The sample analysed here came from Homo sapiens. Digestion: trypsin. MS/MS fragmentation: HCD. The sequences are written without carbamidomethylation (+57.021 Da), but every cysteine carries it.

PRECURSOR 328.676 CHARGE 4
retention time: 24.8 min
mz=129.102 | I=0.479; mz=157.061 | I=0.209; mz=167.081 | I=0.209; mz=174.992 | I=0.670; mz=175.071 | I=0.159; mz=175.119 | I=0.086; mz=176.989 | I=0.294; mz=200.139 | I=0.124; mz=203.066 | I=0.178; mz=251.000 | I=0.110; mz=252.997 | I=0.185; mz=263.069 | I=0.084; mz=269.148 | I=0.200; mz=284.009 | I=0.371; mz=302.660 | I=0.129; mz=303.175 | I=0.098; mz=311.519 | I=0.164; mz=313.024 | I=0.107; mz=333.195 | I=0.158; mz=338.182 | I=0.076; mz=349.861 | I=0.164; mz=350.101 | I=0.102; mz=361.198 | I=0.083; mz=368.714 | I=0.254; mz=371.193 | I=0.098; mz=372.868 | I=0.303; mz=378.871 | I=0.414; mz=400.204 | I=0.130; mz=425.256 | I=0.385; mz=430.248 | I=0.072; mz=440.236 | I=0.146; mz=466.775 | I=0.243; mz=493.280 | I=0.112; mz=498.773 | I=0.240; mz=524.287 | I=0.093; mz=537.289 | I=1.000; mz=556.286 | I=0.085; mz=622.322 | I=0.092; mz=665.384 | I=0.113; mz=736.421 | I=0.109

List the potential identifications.
LSDM(ox)LAKPHQR (prob. 99%)

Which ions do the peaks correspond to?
{"y(1)": 175.119, "y(4)(2+)": 269.148, "y(2)": 303.175, "y(5)(2+)": 333.195, "internal-SDM(ox)": 350.101, "y(6)(2+)": 368.714, "y(9)(3+)": 371.193, "y(10)(3+)": 400.204, "y(7)(2+)": 425.256, "y(3)": 440.236, "y(8)-CH4SO(2+)": 466.775, "y(8)(2+)": 498.773, "y(9)-CH4SO(2+)": 524.287, "y(4)": 537.289, "y(9)(2+)": 556.286, "y(5)": 665.384, "y(6)": 736.421}

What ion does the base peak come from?
At m/z 537.289 the ion is y(4), which denotes the last 4 residues (PHQR), charge 1+.

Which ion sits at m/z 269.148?
m/z 269.148, ion y(4)(2+), the last 4 residues (PHQR), charge 2+.

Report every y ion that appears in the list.
y1, y2, y3, y4, y5, y6, y7, y8, y9 and y10.